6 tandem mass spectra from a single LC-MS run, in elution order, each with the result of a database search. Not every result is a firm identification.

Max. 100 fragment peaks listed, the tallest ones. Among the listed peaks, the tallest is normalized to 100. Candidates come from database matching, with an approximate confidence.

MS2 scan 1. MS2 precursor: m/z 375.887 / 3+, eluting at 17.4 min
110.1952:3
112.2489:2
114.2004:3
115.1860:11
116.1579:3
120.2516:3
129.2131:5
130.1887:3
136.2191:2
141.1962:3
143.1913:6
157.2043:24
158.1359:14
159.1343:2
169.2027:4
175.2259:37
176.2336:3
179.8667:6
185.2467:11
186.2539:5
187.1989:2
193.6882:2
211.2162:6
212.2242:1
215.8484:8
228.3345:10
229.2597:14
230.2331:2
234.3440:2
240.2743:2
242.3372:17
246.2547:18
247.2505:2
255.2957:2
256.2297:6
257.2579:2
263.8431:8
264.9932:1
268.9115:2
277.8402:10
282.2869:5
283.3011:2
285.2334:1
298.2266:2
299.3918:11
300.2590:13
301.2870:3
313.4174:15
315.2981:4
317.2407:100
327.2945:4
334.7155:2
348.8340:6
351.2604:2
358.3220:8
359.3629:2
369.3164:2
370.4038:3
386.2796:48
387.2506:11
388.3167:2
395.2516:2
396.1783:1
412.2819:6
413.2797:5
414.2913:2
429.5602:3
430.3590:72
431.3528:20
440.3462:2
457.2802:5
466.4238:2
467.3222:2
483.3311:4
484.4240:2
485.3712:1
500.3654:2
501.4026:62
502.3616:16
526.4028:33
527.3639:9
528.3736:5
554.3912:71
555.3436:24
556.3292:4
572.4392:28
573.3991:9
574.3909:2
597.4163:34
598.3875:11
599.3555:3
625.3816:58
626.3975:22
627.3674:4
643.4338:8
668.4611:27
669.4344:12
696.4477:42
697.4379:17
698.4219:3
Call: ARSAPAAAIAAR, 60%
Ion assignments: none

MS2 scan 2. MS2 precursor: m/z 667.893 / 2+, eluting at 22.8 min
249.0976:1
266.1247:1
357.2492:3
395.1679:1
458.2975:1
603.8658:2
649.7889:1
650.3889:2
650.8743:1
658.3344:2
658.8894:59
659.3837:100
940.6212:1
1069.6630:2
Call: QHEAKLAVTPLK, 90%
Intensity explained: 96%
Ion assignments:
ion	m/z
y3	357.2492
y4	458.2975
y9	940.6212
y10	1069.6630
y11^2	603.8658
b2	266.1247
b3	395.1679
b2-NH3	249.0976
prec-H2O^2	658.8894
prec-NH3^2	659.3837

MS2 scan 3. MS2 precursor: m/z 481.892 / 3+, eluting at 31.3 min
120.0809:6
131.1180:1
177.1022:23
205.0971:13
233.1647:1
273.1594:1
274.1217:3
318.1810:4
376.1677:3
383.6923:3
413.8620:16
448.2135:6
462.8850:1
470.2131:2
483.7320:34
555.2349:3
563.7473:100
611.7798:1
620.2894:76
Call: GFLC[+57.0215]AEC[+57.0215]GRAFR, 90%
Intensity explained: 98%
Ion assignments:
ion	m/z
y6^2	383.6923
y7^2	448.2135
y8^2	483.7320
y9^2	563.7473
y9^3	376.1677
y10^2	620.2894
y10^3	413.8620
y11^3	462.8850
b2	205.0971
b3	318.1810
y9-NH3^2	555.2349
y10-NH3^2	611.7798
a2	177.1022
internal LC[+57.0215]	274.1217
imm. F	120.0809

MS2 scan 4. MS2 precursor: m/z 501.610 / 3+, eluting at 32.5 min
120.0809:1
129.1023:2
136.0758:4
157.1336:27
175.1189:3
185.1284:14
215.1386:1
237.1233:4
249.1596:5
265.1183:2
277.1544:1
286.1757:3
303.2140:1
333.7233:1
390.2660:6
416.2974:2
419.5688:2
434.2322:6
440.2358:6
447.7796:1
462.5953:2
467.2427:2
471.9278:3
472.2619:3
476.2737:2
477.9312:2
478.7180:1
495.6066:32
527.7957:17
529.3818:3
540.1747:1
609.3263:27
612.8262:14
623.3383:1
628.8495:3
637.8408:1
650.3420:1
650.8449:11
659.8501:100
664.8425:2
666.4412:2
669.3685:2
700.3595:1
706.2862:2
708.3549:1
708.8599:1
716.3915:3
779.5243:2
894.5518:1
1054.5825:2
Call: ALTYC[+57.0215]DLHIIKR, 99%
Intensity explained: 83%
Ion assignments:
ion	m/z
y1	175.1189
y2	303.2140
y3	416.2974
y4	529.3818
y5	666.4412
y5^2	333.7233
y6	779.5243
y6^2	390.2660
y7	894.5518
y7^2	447.7796
y8	1054.5825
y8^2	527.7957
y9^2	609.3263
y10^2	659.8501
y10^3	440.2358
y11^2	716.3915
y11^3	477.9312
b2	185.1284
b3	286.1757
y10-H2O^2	650.8449
b6-H2O	706.2862
b8-H2O^2	478.7180
a2	157.1336
prec-H2O^3	495.6066
internal LT	215.1386
internal TY-CO	237.1233
internal TY	265.1183
internal TYC[+57.0215]D	540.1747
imm. Y	136.0758

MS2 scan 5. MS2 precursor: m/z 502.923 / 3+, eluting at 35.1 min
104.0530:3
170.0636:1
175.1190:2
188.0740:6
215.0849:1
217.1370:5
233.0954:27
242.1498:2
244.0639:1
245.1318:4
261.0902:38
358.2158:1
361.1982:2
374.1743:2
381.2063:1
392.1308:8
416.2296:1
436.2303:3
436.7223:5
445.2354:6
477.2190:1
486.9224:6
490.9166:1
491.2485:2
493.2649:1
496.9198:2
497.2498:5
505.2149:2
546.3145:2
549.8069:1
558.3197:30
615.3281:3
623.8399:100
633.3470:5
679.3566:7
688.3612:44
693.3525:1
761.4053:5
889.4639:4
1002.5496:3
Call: MEMILQQSGKWR, 99%
Intensity explained: 93%
Ion assignments:
ion	m/z
y1	175.1190
y2	361.1982
y4	546.3145
y5	633.3470
y6	761.4053
y6^2	381.2063
y7	889.4639
y7^2	445.2354
y8	1002.5496
y9^2	558.3197
y10^2	623.8399
y10^3	416.2296
y11^2	688.3612
b2	261.0902
b3	392.1308
b4	505.2149
y7-H2O^2	436.2303
y7-NH3^2	436.7223
y8-NH3^2	493.2649
y9-NH3^2	549.8069
y11-H2O^2	679.3566
a2	233.0954
a4	477.2190
prec-H2O^3	496.9198
prec-NH3^3	497.2498
internal MI-CO	217.1370
internal LQ	242.1498
internal MI	245.1318
internal MIL	358.2158
internal EMI	374.1743
imm. M	104.0530

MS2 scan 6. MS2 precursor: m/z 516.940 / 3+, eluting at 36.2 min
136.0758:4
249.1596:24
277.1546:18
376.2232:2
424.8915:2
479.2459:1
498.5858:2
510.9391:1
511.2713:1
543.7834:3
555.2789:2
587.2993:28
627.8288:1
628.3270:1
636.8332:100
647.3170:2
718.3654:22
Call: LYVSFREVGWHR, 90%
Intensity explained: 98%
Ion assignments:
ion	m/z
y4	555.2789
y8^2	543.7834
y9^2	587.2993
y10^2	636.8332
y10^3	424.8915
y11^2	718.3654
y11^3	479.2459
b2	277.1546
b3	376.2232
y10-H2O^2	627.8288
a2	249.1596
prec-H2O^3	510.9391
imm. Y	136.0758
prec-H2O^3 M+1	511.2713
y10-H2O^2 M+1	628.3270

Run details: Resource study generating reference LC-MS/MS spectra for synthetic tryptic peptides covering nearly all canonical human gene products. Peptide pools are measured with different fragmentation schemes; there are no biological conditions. Conditions of this sample: run type: standard. MS/MS fragmentation: HCD. These are synthetic peptides, not a digest.